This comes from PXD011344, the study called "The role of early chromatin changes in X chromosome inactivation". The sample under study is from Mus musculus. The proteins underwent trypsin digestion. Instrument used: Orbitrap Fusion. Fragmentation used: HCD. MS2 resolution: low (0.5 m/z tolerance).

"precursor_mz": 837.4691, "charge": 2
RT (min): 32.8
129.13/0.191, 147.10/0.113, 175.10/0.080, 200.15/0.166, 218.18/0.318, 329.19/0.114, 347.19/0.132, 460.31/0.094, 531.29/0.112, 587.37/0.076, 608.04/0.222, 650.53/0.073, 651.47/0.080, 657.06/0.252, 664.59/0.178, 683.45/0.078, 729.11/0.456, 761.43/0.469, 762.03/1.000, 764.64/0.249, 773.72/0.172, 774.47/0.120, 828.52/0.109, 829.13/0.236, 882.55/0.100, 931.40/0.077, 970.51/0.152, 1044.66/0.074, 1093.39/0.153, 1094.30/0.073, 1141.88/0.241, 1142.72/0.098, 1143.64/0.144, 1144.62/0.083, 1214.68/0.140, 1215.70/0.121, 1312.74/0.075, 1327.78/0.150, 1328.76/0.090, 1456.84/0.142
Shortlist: {"KLTGMERDLVAIEAK": 0.99}
PTMs: none; Chemical formula: C72H128N20O23S; Calculated monoisotopic mass: 1672.9182 Da; Matched intensity: 51%; Bond coverage: 7 of 14; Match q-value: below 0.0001; From protein: Spectrin beta chain, non-erythrocytic 1 (Sptbn1, Q62261); Location: 997-1011; Residues whose order the peaks leave open: L2-D8, V10-A11
Fragment assignments: 129.13 (y1-H2O), 147.10 (y1), 200.15 (y2-H2O), 218.18 (y2), 329.19 (y3-H2O), 347.19 (y3), 460.31 (y4), 531.29 (y5 or b5), 608.04 (b11 2+), 664.59 (b12 2+), 729.11 (b13 2+), 764.64 (b14 2+ or y14-H2O 2+), 773.72 (y14 2+), 828.52 (precursor-H2O 2+), 931.40 (b8), 1044.66 (b9), 1143.64 (y10 or b10), 1214.68 (b11), 1215.70 (b11 13C), 1327.78 (b12), 1328.76 (b12 13C), 1456.84 (b13)